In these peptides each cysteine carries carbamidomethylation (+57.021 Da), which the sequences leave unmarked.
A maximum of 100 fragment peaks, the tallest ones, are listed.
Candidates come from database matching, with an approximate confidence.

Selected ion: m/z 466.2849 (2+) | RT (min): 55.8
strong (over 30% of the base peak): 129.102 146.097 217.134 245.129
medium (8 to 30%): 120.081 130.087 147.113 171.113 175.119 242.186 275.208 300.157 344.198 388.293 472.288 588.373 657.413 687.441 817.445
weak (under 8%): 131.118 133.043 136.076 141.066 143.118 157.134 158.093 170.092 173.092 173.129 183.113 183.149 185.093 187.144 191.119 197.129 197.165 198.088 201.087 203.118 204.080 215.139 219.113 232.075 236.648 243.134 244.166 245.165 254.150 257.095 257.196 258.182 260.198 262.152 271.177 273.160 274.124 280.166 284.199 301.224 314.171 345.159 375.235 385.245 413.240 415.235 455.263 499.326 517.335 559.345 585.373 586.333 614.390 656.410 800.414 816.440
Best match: (+26)-AFVAELKK 90%
Mods: an acetaldehyde adduct on the N-terminus
Error: +1.5 ppm
Intensity explained: 54%
Cleavages seen: 6 of 7
Organism: Treponema denticola
Neutral mass: 930.555 Da
Residues whose order the peaks leave open: A1-F2
Ions assigned: 120.08 [imm. F], 129.10 [y1-H2O], 130.09 [y1-NH3], 147.11 [y1], 217.13 [a2], 245.13 [b2], 257.20 [y2-H2O], 258.18 [y2-NH3], 275.21 [y2], 300.16 [internal-VAE], 314.17 [internal-AEL], 344.20 [b3], 388.29 [y3], 413.24 [internal-VAEL], 415.24 [b4], 499.33 [y4-H2O], 517.34 [y4], 588.37 [y5], 687.44 [y6]

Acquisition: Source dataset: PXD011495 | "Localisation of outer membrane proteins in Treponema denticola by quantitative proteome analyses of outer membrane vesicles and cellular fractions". Sample source (organism): Treponema denticola ATCC 35405. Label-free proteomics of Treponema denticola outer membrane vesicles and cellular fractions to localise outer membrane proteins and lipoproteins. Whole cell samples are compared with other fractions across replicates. Experimental condition: strain: ATCC 35405. The peptides come from proteins digested with trypsin. Acquired on Q Exactive with HCD.